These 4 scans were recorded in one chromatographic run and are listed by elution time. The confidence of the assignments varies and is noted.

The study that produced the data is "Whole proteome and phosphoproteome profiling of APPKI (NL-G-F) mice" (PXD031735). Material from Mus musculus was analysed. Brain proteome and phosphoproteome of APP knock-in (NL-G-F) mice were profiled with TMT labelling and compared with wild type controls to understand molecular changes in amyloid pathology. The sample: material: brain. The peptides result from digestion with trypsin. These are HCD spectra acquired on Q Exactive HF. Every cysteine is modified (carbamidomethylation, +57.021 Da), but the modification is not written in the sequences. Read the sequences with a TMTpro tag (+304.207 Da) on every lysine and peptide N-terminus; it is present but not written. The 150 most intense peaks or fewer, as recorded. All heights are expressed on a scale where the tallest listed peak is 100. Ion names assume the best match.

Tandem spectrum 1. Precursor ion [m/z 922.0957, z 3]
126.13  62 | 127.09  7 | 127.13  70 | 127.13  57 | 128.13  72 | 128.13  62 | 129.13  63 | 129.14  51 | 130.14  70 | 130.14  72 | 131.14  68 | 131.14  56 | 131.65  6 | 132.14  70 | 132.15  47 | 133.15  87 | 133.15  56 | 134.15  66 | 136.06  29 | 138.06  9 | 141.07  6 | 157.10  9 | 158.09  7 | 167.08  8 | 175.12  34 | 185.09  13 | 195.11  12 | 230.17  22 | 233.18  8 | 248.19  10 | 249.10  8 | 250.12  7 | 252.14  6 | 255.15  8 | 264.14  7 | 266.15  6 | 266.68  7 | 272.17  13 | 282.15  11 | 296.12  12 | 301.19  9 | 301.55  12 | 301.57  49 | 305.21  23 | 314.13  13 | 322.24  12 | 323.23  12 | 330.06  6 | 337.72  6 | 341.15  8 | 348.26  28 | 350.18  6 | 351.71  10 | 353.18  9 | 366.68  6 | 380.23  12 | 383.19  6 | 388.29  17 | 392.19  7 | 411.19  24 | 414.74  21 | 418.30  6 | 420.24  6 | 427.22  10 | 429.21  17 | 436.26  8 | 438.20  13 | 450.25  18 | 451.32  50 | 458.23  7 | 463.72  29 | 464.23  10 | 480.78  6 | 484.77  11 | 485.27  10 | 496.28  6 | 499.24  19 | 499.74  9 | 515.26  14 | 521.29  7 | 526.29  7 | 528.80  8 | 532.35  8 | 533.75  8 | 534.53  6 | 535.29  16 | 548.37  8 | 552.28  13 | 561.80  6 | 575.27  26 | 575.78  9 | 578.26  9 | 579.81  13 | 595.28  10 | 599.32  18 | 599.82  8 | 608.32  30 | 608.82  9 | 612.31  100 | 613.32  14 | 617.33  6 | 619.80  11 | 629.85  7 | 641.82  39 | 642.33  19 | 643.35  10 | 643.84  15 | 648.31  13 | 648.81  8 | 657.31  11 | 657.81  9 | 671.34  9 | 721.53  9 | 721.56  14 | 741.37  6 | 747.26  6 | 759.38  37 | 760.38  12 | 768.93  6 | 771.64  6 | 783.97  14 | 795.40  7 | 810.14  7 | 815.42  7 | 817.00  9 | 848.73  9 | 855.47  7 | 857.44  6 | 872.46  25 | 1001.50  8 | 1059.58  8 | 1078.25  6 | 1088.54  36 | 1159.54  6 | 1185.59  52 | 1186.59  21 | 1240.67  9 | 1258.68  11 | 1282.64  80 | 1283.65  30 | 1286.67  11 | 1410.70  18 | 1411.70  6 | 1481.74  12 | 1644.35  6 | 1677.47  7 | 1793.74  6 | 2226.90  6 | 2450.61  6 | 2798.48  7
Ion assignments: 175.12: y1 | 458.23: y4 | 515.26: y5 | 612.31: y6 | 759.38: y7 | 872.46: y8 | 1001.50: y9 | 1088.54: y10 | 1185.59: y11 | 1282.64: y12 | 641.82: y12++ | 1410.70: y14 | 1481.74: y15 | 741.37: y15++ | 532.35: b2 | 266.68: b2++ | 350.18: b3++ | 429.21: b5++ | 158.09: y1-NH3 | 595.28: y6-NH3 | 301.19: b3-H3PO4++ | 351.71: b4-H3PO4++ | 392.19: b4-NH3++ | 380.23: b5-H3PO4++ | 463.72: b6-H3PO4++ | 499.24: b7-H3PO4++ | 657.31: b11-H3PO4++ | 348.26: a1 | 157.10: internal PS-CO | 167.08: internal PS-H2O | 185.09: internal PS | 195.11: internal PP | 252.14: internal PGP | 264.14: internal PPS-H2O | 266.15: internal APP | 282.15: internal PPS | 296.12: internal PSE-H2O | 314.13: internal PSE | 341.15: internal GPGE | 353.18: internal APPS | 411.19: internal PPSE | 427.22: internal PSEL | 438.20: internal PGPGE | 671.34: internal PPSELF | 305.21: tag ion | 126.13: reporter ion | 127.13: reporter ion | 127.13: reporter ion | 128.13: reporter ion | 128.13: reporter ion | 129.13: reporter ion | 129.14: reporter ion | 130.14: reporter ion | 130.14: reporter ion | 131.14: reporter ion | 131.14: reporter ion | 132.14: reporter ion | 132.15: reporter ion | 133.15: reporter ion | 133.15: reporter ion | 134.15: reporter ion | 464.23: b6-H3PO4++ isotope | 499.74: b7-H3PO4++ isotope | 613.32: y6 isotope | 642.33: y12++ isotope | 657.81: b11-H3PO4++ isotope | 760.38: y7 isotope | 1186.59: y11 isotope | 1283.65: y12 isotope | 1411.70: y14 isotope
Top candidate: ARS(ph)TGS(ph)ASTAGAPPSELFPGPGER 0.90; or ARST(ph)GS(ph)ASTAGAPPSELFPGPGER 0.10

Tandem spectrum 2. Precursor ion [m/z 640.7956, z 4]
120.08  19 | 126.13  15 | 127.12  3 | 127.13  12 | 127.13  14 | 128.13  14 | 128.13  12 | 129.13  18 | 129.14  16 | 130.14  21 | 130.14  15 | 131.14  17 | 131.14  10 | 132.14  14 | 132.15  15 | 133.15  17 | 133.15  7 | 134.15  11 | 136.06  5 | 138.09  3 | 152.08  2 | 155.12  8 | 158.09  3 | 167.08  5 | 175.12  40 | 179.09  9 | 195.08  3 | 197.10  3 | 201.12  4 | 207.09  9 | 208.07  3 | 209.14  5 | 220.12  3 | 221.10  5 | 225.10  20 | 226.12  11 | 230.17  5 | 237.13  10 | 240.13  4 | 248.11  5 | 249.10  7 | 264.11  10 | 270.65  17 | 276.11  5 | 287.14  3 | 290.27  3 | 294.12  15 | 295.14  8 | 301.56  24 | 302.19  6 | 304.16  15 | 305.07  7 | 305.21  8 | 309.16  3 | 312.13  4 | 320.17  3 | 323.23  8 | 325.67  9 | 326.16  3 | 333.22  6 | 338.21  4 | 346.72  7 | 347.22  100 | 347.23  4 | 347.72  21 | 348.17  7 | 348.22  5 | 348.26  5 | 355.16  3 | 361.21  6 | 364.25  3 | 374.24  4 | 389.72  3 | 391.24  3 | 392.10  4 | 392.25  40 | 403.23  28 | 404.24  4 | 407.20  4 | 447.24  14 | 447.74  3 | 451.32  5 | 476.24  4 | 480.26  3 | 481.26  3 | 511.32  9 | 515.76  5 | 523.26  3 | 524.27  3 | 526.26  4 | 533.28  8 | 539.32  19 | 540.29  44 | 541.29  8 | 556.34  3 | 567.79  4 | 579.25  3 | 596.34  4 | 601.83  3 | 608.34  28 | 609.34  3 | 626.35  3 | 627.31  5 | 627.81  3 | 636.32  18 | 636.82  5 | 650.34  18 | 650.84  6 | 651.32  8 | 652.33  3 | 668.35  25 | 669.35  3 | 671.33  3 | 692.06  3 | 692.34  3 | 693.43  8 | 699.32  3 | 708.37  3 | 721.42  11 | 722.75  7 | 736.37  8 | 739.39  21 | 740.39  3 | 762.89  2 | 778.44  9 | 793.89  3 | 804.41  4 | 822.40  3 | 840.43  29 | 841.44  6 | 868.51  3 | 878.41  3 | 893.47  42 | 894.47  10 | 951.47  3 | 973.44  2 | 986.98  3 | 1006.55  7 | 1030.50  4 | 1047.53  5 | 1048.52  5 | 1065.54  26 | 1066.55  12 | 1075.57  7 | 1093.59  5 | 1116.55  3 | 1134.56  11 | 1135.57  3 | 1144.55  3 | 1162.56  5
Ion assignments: 175.12: y1 | 304.16: y2 | 403.23: y3 | 540.29: y4 | 270.65: y4++ | 668.35: y5 | 739.39: y6 | 840.43: y7 | 1065.54: y9 | 533.28: y9++ | 392.25: b1 | 539.32: b2 | 158.09: y1-NH3 | 287.14: y2-NH3 | 523.26: y4-NH3 | 650.34: y5-H2O | 651.32: y5-NH3 | 325.67: y5-H2O++ | 326.16: y5-NH3++ | 951.47: y8-NH3 | 476.24: y8-NH3++ | 1047.53: y9-H2O | 1048.52: y9-NH3 | 1134.56: y10-H3PO4 | 567.79: y10-H3PO4++ | 636.32: y11-H3PO4++ | 736.37: y13-H3PO4++ | 793.89: y14-H3PO4++ | 822.40: y15-H3PO4++ | 608.34: b3-H3PO4 | 721.42: b4-H3PO4 | 778.44: b5-H3PO4 | 893.47: b6-H3PO4 | 973.44: b6-H2O | 1006.55: b7-H3PO4 | 1093.59: b8-H3PO4 | 699.32: b10-H3PO4++ | 364.25: a1 | 511.32: a2 | 197.10: internal SH-CO | 201.12: internal LS | 207.09: internal SH-H2O | 209.14: internal HV-CO | 225.10: internal SH | 226.12: internal PQ | 237.13: internal HV | 305.07: internal HS(ph) | 392.10: internal SHS(ph) | 526.26: internal PQTAQ | 120.08: imm F | 305.21: tag ion | 126.13: reporter ion | 127.12: reporter ion | 127.13: reporter ion | 127.13: reporter ion | 128.13: reporter ion | 128.13: reporter ion | 129.13: reporter ion | 129.14: reporter ion | 130.14: reporter ion | 130.14: reporter ion | 131.14: reporter ion | 131.14: reporter ion | 132.14: reporter ion | 132.15: reporter ion | 133.15: reporter ion | 133.15: reporter ion | 134.15: reporter ion | 404.24: y3 isotope | 541.29: y4 isotope | 609.34: b3-H3PO4 isotope | 636.82: y11-H3PO4++ isotope | 652.33: y5-NH3 isotope | 669.35: y5 isotope | 740.39: y6 isotope | 841.44: y7 isotope | 894.47: b6-H3PO4 isotope | 1066.55: y9 isotope | 1135.57: y10-H3PO4 isotope
Top candidate: SFS(ph)LGDLSHS(ph)PQTAQHVER 0.99

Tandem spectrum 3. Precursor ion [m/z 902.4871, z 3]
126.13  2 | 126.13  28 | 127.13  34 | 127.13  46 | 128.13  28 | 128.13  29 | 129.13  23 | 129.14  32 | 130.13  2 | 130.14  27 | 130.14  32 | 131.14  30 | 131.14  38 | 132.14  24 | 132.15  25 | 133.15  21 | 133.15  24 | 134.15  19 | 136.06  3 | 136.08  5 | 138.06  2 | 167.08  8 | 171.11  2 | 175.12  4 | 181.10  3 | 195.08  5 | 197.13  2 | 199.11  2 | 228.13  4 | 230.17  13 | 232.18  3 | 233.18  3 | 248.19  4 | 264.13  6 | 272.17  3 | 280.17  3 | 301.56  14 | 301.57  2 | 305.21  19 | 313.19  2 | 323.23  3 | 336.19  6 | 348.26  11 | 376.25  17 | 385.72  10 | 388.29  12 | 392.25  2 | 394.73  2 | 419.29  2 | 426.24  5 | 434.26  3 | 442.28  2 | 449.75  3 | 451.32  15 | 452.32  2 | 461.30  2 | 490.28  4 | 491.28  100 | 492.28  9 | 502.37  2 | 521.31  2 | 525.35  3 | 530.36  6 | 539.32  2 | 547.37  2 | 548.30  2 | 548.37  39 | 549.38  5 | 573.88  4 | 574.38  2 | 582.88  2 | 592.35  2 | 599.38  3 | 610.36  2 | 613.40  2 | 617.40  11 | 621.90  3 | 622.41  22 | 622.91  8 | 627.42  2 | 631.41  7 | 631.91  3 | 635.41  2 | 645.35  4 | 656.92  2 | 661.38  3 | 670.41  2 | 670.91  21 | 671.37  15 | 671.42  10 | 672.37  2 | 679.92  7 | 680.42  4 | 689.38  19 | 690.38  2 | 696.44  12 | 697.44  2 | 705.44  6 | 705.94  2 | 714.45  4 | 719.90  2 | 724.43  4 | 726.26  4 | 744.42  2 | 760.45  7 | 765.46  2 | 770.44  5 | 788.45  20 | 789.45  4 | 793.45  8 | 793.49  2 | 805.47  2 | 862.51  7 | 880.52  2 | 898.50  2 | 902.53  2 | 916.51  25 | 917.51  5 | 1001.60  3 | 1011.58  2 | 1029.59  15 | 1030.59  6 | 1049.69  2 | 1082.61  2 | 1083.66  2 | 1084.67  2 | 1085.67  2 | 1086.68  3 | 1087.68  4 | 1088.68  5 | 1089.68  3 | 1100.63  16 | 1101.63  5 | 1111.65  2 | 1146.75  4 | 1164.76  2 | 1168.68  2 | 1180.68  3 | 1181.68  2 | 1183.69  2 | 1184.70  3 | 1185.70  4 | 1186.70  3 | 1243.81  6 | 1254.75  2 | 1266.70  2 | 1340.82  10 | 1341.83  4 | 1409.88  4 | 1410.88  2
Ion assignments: 451.32: y1 | 548.37: y2 | 376.25: b1 | 491.28: b2 | 689.38: b4 | 788.45: b5 | 916.51: b6 | 1029.59: b7 | 1100.63: b8 | 530.36: y2-H2O | 617.40: y3-H3PO4 | 1049.69: y4-H3PO4 | 525.35: y4-H3PO4++ | 1146.75: y5-H3PO4 | 573.88: y5-H3PO4++ | 1243.81: y6-H3PO4 | 622.41: y6-H3PO4++ | 671.37: b4-H2O | 770.44: b5-H2O | 898.50: b6-H2O | 1011.58: b7-H2O | 1082.61: b8-H2O | 1266.70: b10-H3PO4 | 348.26: a1 | 661.38: a4 | 760.45: a5 | 1001.60: a7 | 171.11: internal PT-CO | 181.10: internal PT-H2O | 199.11: internal PT | 228.13: internal VQ | 313.19: internal QLA | 426.24: internal PTVQ | 539.32: internal PTVQL | 610.36: internal PTVQLA | 627.42: internal PPK | 305.21: tag ion | 126.13: reporter ion | 126.13: reporter ion | 127.13: reporter ion | 127.13: reporter ion | 128.13: reporter ion | 128.13: reporter ion | 129.13: reporter ion | 129.14: reporter ion | 130.13: reporter ion | 130.14: reporter ion | 130.14: reporter ion | 131.14: reporter ion | 131.14: reporter ion | 132.14: reporter ion | 132.15: reporter ion | 133.15: reporter ion | 133.15: reporter ion | 134.15: reporter ion | 452.32: y1 isotope | 492.28: b2 isotope | 549.38: y2 isotope | 574.38: y5-H3PO4++ isotope | 622.91: y6-H3PO4++ isotope | 672.37: b4-H2O isotope | 690.38: b4 isotope | 789.45: b5 isotope | 917.51: b6 isotope | 1030.59: b7 isotope | 1101.63: b8 isotope
Top candidate: ADPTVQLAPS(ph)PPKS(ph)PK 0.99

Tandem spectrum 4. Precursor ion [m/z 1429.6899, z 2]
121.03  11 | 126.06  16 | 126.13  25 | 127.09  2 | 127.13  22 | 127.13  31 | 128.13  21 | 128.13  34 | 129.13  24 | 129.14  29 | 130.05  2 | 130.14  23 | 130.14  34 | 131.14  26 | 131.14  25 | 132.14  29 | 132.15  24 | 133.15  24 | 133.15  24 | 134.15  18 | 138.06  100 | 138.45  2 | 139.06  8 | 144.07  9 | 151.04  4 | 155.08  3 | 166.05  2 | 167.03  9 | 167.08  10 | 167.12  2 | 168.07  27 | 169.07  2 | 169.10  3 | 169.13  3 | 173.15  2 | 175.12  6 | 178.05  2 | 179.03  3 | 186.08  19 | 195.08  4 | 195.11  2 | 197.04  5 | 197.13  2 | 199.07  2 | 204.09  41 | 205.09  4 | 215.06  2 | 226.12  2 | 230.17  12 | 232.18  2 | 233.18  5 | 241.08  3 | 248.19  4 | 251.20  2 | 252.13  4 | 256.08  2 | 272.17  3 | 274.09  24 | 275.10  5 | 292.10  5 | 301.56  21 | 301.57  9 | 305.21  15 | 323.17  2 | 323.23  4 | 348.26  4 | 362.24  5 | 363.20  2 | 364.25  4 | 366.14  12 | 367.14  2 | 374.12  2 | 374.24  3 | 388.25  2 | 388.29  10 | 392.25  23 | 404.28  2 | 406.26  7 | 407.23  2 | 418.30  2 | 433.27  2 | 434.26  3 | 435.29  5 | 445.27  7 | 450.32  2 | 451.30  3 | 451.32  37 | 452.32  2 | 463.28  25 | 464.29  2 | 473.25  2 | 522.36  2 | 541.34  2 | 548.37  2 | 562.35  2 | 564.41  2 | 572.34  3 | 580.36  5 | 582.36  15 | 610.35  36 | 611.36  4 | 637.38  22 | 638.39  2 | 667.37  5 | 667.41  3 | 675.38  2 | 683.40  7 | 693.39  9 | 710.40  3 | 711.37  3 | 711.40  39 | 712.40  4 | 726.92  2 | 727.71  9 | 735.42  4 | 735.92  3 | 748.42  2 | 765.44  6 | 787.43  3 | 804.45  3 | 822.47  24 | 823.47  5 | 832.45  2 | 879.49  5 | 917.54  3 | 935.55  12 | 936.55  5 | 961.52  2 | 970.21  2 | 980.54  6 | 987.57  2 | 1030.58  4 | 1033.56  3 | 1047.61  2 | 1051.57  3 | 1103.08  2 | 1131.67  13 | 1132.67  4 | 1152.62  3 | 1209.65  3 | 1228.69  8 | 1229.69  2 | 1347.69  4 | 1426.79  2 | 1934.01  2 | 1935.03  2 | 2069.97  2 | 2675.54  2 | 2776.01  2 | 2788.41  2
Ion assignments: 451.32: y1 | 580.36: y2 | 637.38: y3 | 765.44: y4 | 822.47: y5 | 935.55: y6 | 1131.67: y8 | 392.25: b1 | 463.28: b2 | 610.35: b3 | 711.40: b4 | 879.49: b6 | 980.54: b7 | 1051.57: b8 | 1152.62: b9 | 1209.65: b10 | 562.35: y2-H2O | 748.42: y4-NH3 | 804.45: y5-H2O | 917.54: y6-H2O | 445.27: b2-H2O | 693.39: b4-H2O | 1033.56: b8-H2O | 364.25: a1 | 435.29: a2 | 582.36: a3 | 683.40: a4 | 305.21: tag ion | 126.13: reporter ion | 127.13: reporter ion | 127.13: reporter ion | 128.13: reporter ion | 128.13: reporter ion | 129.13: reporter ion | 129.14: reporter ion | 130.14: reporter ion | 130.14: reporter ion | 131.14: reporter ion | 131.14: reporter ion | 132.14: reporter ion | 132.15: reporter ion | 133.15: reporter ion | 133.15: reporter ion | 134.15: reporter ion | 452.32: y1 isotope | 464.29: b2 isotope | 611.36: b3 isotope | 638.39: y3 isotope | 712.40: b4 isotope | 823.47: y5 isotope | 936.55: y6 isotope | 1132.67: y8 isotope
Top candidate: SAFTPATATGSS(ph)PS(ph)PVLGQGEK 0.55; or SAFTPATATGS(ph)SPS(ph)PVLGQGEK 0.25; or SAFTPATATGS(ph)S(ph)PSPVLGQGEK 0.10